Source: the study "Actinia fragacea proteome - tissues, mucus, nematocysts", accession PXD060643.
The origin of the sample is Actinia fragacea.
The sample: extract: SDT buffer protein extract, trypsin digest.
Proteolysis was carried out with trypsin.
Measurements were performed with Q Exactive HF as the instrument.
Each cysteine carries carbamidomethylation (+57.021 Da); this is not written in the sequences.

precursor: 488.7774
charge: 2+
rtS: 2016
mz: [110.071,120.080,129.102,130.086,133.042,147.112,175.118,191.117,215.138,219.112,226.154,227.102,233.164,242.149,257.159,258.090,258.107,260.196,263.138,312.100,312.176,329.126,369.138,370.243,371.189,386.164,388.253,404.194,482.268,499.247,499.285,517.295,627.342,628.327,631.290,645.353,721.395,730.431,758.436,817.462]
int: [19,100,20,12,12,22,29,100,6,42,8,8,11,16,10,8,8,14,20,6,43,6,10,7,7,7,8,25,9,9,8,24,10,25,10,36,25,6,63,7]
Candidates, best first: {"AFLQEQLK": "99%"}
Mods: none; Formula: C45H73N11O13; Theoretical neutral mass: 975.5389 Da; Mass error: +1.3 ppm; Intensity explained: 66%; Residues whose order the peaks leave open: A1-F2
Labelled peaks:
m/z 120.08: imm F
m/z 129.10: y1-H2O
m/z 130.09: y1-NH3
m/z 147.11: y1
m/z 191.12: a2
m/z 219.11: b2
m/z 242.15: internal LQ
m/z 258.11: internal QE
m/z 260.20: y2
m/z 370.24: y3-H2O
m/z 371.19: internal LQE
m/z 386.16: internal QEQ
m/z 388.25: y3
m/z 499.25: internal LQEQ
m/z 499.29: y4-H2O
m/z 517.30: y4
m/z 627.34: y5-H2O
m/z 628.33: y5-NH3
m/z 645.35: y5
m/z 758.44: y6